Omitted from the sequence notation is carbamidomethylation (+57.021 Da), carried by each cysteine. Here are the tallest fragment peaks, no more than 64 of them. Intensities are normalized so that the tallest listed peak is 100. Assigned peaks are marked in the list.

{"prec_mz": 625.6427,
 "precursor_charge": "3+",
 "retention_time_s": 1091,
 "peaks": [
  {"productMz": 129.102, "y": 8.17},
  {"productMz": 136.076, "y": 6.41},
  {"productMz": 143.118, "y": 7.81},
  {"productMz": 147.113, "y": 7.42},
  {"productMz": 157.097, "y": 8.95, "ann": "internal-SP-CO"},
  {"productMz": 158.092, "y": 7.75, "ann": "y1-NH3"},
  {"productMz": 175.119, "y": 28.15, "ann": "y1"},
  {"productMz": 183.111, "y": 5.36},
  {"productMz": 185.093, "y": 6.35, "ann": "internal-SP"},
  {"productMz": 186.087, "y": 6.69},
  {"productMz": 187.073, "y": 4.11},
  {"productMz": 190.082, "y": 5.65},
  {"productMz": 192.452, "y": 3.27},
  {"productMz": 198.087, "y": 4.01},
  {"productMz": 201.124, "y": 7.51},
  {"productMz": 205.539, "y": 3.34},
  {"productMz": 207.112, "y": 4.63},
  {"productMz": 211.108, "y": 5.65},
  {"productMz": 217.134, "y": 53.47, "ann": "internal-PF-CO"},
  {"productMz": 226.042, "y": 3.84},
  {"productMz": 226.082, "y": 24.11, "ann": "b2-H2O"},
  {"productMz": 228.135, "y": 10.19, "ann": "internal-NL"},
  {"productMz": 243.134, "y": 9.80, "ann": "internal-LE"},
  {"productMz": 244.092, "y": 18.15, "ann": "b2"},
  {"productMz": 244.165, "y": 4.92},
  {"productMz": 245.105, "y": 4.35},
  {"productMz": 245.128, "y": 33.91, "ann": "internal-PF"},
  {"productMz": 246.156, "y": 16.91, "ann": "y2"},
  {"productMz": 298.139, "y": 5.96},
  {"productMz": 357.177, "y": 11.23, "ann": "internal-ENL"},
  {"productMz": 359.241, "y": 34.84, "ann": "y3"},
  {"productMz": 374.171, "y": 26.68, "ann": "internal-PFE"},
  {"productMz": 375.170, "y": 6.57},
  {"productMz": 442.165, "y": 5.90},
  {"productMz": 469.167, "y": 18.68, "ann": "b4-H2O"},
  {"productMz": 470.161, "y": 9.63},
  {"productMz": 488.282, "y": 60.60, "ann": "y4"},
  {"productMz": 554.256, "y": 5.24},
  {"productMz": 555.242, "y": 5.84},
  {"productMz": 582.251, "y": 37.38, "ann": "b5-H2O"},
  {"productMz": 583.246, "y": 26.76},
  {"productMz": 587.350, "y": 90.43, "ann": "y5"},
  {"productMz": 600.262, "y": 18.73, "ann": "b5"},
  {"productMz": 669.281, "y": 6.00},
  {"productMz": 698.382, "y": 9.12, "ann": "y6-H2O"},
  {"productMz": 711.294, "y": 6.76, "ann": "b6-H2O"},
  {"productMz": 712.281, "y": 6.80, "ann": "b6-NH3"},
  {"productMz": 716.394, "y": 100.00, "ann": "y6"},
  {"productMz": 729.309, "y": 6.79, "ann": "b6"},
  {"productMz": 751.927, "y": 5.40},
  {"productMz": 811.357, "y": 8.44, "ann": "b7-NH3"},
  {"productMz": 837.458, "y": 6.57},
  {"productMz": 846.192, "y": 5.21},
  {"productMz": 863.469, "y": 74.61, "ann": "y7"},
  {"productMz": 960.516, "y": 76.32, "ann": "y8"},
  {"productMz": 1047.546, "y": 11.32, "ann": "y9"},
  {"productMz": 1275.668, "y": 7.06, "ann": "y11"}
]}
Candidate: ENENLEVSPFEVELAR
Chance of being right: 99%
PTMs: none | Monoisotopic mass: 1873.9058 Da | Error: +0.3 ppm | Share of listed intensity explained: 82% | Backbone bonds with an ion: 12 of 15 | Taxon: Helicobacter pylori | Measured neutral mass: 1873.906 Da | Residues whose order the peaks leave open: E1-N2, E3-L5

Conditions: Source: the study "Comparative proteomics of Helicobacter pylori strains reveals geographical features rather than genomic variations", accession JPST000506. The sample: organism: Helicobacter pylori. The digestion used trypsin.